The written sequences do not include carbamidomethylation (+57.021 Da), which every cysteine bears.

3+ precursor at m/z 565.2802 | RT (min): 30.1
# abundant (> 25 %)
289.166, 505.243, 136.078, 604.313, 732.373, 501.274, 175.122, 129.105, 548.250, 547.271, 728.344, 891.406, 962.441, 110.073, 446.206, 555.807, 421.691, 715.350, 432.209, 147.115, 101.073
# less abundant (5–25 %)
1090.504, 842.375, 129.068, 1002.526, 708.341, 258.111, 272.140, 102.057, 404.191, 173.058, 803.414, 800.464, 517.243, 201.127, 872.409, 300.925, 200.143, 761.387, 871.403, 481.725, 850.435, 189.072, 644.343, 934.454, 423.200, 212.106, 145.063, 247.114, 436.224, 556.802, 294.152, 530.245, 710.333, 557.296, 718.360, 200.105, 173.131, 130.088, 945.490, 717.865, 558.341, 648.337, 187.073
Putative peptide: DGSTRPNYAQVTDNR
ID confidence: probable, 90%
Bonds covered: 11 of 14 | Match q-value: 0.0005 | Precursor neutral mass: 1692.819 Da
Ions assigned: 175.12 -> y1 +R; 289.17 -> y2 +N; 404.19 -> y3 +D; 505.24 -> y4 +T; 604.31 -> y5 +V; 732.37 -> y6 +Q; 803.41 -> y7 +A; 717.87 -> y12^2+; 761.39 -> y13^2+ +S; 173.06 -> b2 +DG; 517.24 -> b5 +STR; 728.34 -> b7 +PN; 891.41 -> b8 +Y; 446.21 -> b8^2+; 962.44 -> b9 +A; 481.73 -> b9^2+; 1090.50 -> b10 +Q; 272.14 -> y2-17; 294.15 -> y5-17^2+; 715.35 -> y6-17; 710.33 -> b7-18; 145.06 -> a2; 934.45 -> a9; 173.13 -> internal VT-28; 200.11 -> internal AQ; 201.13 -> internal VT; 212.11 -> internal PN; 101.07 -> Q immonium; 136.08 -> Y immonium

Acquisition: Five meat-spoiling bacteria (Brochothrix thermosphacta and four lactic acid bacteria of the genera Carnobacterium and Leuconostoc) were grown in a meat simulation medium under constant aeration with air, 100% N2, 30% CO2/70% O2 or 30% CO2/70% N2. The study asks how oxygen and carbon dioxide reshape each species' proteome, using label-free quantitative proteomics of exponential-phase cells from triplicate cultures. Cells lysed in 8 M urea by bead beating, reduced (DTT), alkylated (chloroacetamide), trypsin digested, desalted; nanoLC C18 50 min gradient on Q Exactive HF-X, DDA, HCD, positive mode, label-free quantification. Experimental condition: material: bacterial cells; medium: meat simulation medium; time: exponential growth phase. Proteins were cut into peptides with trypsin. MS instrument: Q Exactive HF-X | fragmentation: HCD.